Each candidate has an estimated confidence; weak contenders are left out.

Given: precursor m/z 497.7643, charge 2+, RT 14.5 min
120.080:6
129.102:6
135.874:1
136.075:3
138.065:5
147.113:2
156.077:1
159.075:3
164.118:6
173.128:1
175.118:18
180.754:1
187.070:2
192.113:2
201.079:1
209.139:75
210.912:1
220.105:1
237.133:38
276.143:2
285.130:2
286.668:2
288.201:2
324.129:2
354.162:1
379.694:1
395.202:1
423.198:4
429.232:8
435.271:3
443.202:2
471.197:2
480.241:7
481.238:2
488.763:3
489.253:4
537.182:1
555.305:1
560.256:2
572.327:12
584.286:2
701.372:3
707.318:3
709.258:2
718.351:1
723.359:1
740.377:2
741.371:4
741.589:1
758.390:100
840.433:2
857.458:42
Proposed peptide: HVGEHFIR, confident
Molecular formula: C45H67N15O11; Calculated mass: 993.5144 Da; Precursor error: -0.4 ppm; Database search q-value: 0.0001; Protein: Eukaryotic translation initiation factor 3 subunit L (eif-3.L, Q95QW0); Taxon: Caenorhabditis elegans; Order not fixed by the main ion series: none
Ion assignments:
imm(F)	120.080
GE-CO internal	159.075
y1	175.118
GE internal	187.070
a2	209.139
b2	237.133
b3-H2O	276.143
y4(2+)	286.668
y2	288.201
GEH internal	324.129
b6(2+)	354.162
y6(2+)	379.694
a4	395.202
b4	423.198
y7(2+)	429.232
y3	435.271
GEHF internal	471.197
prec-H2O(2+)	488.763
prec-NH3(2+)	489.253
y4-NH3	555.305
b5	560.256
y4	572.327
y5	701.372
b6	707.318
y6-H2O	740.377
y6-NH3	741.371
y6	758.390
y7-NH3	840.433
y7	857.458

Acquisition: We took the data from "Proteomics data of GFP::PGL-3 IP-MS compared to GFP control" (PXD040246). Taxon: Caenorhabditis elegans. The peptides come from proteins digested with trypsin. The measurements used Orbitrap Exploris 480 as the mass spectrometer and HCD for fragmentation.